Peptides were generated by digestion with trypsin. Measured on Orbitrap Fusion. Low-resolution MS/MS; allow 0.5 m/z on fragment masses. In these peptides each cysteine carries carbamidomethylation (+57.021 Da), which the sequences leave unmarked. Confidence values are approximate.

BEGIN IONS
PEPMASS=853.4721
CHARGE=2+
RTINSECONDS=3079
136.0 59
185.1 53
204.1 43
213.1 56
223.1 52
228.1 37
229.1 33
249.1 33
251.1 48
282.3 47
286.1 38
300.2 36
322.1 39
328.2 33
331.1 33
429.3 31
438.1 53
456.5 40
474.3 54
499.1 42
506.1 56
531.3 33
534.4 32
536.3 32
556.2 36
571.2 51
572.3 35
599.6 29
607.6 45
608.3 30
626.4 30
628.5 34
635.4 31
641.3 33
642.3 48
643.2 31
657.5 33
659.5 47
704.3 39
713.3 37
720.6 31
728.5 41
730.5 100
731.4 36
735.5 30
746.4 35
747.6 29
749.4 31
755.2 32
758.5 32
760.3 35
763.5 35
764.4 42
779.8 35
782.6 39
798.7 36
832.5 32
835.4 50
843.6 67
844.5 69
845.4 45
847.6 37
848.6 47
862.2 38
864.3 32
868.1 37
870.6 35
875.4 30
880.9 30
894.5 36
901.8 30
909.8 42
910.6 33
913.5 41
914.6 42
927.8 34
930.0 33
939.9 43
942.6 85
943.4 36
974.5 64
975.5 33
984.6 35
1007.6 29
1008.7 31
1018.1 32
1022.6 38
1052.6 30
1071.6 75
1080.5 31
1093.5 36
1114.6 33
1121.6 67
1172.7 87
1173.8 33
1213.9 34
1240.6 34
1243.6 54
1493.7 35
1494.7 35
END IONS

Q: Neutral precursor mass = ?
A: 1704.930 Da [(m/z − 1.00728) × 2].

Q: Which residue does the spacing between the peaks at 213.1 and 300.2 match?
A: It works out to 87.1, which fits serine (S) (residue mass 87.0).

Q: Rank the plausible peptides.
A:
1) LVSYATEVIAQVEVGK (99%)

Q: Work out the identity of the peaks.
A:
| m/z | ion |
|---|---|
| 730.5 | y7 |
| 1172.7 | y11 |
| 942.6 | y9 |
| 1071.6 | y10 |
| 844.5 | prec-H2O++ |
| 843.6 | y8 |
| 136.0 | immonium Y |
| 213.1 | b2 |
| 1243.6 | y12 |
| 659.5 | y6 |
| 204.1 | y2 |
| 764.4 | b7 |
| 731.4 | y7 iso1 |
| 300.2 | b3 |
| 943.4 | y9 iso1 |
| 1494.7 | y14 iso1 |
| 1493.7 | y14 |
| 1173.8 | y11 iso1 |
| 531.3 | y5 |
| 534.4 | b5 |
| 635.4 | b6 |

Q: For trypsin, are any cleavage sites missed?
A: Missed sites: 0.

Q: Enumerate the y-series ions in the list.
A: y2, y5, y6, y7, y8, y9, y10, y11, y12 and y14.

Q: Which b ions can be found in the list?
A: b2, b3, b5, b6 and b7.

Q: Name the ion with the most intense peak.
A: m/z 730.5 is identified as y7, representing the last 7 residues (AQVEVGK), charge 1+.